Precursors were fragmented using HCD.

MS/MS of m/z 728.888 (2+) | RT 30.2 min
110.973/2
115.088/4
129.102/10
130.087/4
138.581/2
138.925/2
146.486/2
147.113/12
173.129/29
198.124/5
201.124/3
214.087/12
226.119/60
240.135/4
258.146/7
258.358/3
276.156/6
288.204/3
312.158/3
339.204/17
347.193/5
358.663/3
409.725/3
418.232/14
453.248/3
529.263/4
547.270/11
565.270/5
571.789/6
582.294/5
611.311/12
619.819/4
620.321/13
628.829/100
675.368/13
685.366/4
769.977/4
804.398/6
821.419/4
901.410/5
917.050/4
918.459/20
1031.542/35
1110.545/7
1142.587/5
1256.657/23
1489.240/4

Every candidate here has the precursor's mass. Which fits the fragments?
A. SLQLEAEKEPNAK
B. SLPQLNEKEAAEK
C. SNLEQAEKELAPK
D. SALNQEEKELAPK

B (SLPQLNEKEAAEK). The b and y ions that match come to 6 for A, 13 for B, 4 for C and 4 for D.

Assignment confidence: secure, 99%
Assigned peaks: 129.102 = y1-H2O, 130.087 = y1-NH3, 147.113 = y1, 173.129 = a2, 198.124 = int(PQ-CO), 201.124 = b2, 226.119 = int(PQ), 258.146 = y2-H2O, 276.156 = y2, 339.204 = int(LPQ), 347.193 = y3, 418.232 = y4, 453.248 = int(PQLN), 529.263 = y5-H2O, 547.270 = y5, 571.789 = y10-NH3 2+, 619.819 = y11-H2O 2+, 620.321 = y11-NH3 2+, 628.829 = y11 2+, 675.368 = y6, 685.366 = y12 2+, 804.398 = y7, 918.459 = y8, 1031.542 = y9, 1142.587 = y10-NH3, 1256.657 = y11